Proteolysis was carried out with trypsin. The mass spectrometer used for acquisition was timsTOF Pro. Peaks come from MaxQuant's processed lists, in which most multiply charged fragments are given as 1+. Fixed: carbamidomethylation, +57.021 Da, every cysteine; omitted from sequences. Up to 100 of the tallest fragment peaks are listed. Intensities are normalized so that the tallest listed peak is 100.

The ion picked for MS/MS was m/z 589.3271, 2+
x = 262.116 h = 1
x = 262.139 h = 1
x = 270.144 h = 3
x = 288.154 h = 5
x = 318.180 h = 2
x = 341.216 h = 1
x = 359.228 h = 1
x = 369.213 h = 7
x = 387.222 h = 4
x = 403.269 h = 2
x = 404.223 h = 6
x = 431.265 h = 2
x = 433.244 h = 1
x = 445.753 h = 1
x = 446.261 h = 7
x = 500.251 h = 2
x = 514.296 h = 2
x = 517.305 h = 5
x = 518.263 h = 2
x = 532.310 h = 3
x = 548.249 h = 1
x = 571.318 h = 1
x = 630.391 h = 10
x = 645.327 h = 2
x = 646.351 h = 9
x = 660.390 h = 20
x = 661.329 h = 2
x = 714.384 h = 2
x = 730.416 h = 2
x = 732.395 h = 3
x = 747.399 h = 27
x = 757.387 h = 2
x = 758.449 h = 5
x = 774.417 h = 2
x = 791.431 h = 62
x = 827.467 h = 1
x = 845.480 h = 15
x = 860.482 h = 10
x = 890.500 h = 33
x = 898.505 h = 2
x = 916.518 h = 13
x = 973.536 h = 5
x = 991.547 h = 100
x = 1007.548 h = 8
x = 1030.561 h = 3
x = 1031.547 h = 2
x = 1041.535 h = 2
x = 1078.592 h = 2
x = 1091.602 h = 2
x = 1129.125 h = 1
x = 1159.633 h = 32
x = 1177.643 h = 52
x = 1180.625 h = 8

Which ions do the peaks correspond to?
y2 (262.139) | y4 (446.261) | y5 (660.390) | y6 (791.431) | y7 (890.500) | y7++ (445.753) | y8 (991.547) | b3 (288.154) | b4 (387.222) | b5 (518.263) | b6 (732.395) | b7 (845.480) | b8 (916.518) | b9 (1031.547) | y8-H2O (973.536) | b3-H2O (270.144) | b4-H2O (369.213) | b5-H2O (500.251) | b6-H2O (714.384) | b7-H2O (827.467) | b8-H2O (898.505) | a4 (359.228) | parent (1177.643)

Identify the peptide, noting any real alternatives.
{"SVTVMK[+86.0368]LADK": 0.90}

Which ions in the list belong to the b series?
b3, b4, b5, b6, b7, b8 and b9.

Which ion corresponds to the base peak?
You are looking at y8 at m/z 991.547, which corresponds to the last 8 residues (TVMKLADK), charge 1+.

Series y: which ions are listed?
y2, y4, y5, y6, y7 and y8.

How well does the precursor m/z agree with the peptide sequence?
The m/z should be 589.3285 in theory, so the error is -2.3 ppm.